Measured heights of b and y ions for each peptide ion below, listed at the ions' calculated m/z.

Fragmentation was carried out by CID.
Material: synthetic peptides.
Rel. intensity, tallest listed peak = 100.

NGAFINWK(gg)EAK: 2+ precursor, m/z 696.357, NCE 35
1245.601;9 b10,
1220.642;2 y9,
1174.564;8 b9,
1149.605;52 y8,
1045.521;9 b8,
1002.537;60 y7,
889.453;100 y6,
803.383;6 b7,
775.410;25 y5,
639.336;32 y10(2+),
623.304;2 b10(2+),
617.304;3 b6,
610.825;21 y9(2+),
589.330;22 y4,
575.306;23 y8(2+),
503.261;10 b5,
501.772;4 y7(2+),
445.230;1 y6(2+),
390.177;21 b4,
347.193;8 y3,
243.109;28 b3,
218.150;4 y2

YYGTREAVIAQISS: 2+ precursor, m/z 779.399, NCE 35
1365.716;5 b12,
1252.632;26 b11,
1231.664;3 y12,
1174.643;1 y11,
1124.573;38 b10,
1053.536;92 b9,
940.452;50 b8,
917.494;2 y9,
841.384;10 b7,
770.347;13 b6,
726.878;41 b13(2+),
717.414;14 y7,
697.867;2 y13(2+),
683.362;100 b12(2+),
641.304;5 b5,
626.820;69 b11(2+),
618.346;32 y6,
616.336;3 y12(2+),
587.825;2 y11(2+),
562.790;8 b10(2+),
527.272;4 b9(2+),
505.262;21 y5,
434.225;10 y4,
327.134;2 b2,
306.166;6 y3

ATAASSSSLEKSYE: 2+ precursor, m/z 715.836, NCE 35
1283.611;54 b13,
1258.580;4 y12,
1187.543;8 y11,
1120.548;100 b12,
1116.505;27 y10,
1033.516;37 b11,
1029.474;21 y9,
942.441;27 y8,
905.421;29 b10,
855.409;29 y7,
776.378;10 b9,
768.377;19 y6,
680.317;73 y13(2+),
663.294;19 b8,
655.293;52 y5,
642.309;90 b13(2+),
629.794;42 y12(2+),
594.275;10 y11(2+),
576.262;17 b7,
560.778;31 b12(2+),
526.251;56 y4,
517.262;8 b11(2+),
515.240;4 y9(2+),
489.230;8 b6,
471.724;12 y8(2+),
428.208;2 y7(2+),
402.198;8 b5,
398.156;19 y3,
315.166;8 b4,
311.124;40 y2,
244.129;4 b3